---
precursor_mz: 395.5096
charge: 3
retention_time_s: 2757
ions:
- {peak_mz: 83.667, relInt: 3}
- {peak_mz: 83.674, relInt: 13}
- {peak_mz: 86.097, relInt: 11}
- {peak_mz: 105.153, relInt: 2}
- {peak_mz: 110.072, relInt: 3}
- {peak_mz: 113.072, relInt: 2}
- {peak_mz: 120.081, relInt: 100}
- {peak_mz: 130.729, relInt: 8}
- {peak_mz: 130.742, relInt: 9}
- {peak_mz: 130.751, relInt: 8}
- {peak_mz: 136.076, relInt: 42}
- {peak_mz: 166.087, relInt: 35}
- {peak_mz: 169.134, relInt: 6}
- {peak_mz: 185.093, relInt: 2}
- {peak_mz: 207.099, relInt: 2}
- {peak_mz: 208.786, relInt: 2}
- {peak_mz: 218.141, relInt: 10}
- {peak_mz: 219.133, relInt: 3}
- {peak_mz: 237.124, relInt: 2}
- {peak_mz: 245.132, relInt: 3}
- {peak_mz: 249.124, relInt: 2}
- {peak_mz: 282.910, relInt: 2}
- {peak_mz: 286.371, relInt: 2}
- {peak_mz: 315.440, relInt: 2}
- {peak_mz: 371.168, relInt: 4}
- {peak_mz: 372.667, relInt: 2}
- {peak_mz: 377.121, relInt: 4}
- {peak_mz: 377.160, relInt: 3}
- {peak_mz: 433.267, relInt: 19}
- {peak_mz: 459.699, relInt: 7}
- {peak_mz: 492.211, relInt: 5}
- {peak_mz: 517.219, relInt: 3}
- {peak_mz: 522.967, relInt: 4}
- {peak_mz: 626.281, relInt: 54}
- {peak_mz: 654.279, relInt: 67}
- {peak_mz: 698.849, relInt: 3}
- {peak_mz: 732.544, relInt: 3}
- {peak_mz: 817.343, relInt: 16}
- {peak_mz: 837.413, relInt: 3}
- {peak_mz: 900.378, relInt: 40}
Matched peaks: 110.072 -> imm(H), 120.081 -> imm(F), 136.076 -> imm(Y), 166.087 -> y1, 249.124 -> y2-H2O, 459.699 -> b8^2+, 517.219 -> b5, 626.281 -> a6, 654.279 -> b6, 817.343 -> b7, 900.378 -> b8-H2O
Sequence: GMRDGHYTTF (0.99)
Mods: none | Chemical formula: C51H73N15O16S | Precursor error: -0.9 ppm | Share of listed intensity explained: 72% | Taxon: Homo sapiens | Neutral mass: 1183.507 Da | Stretches of unproven order: G1-G5

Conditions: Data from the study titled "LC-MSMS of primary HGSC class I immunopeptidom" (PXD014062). Organism of origin: Homo sapiens. Protease treatment was omitted before the peptides were measured. The instrument in this experiment was Q Exactive HF.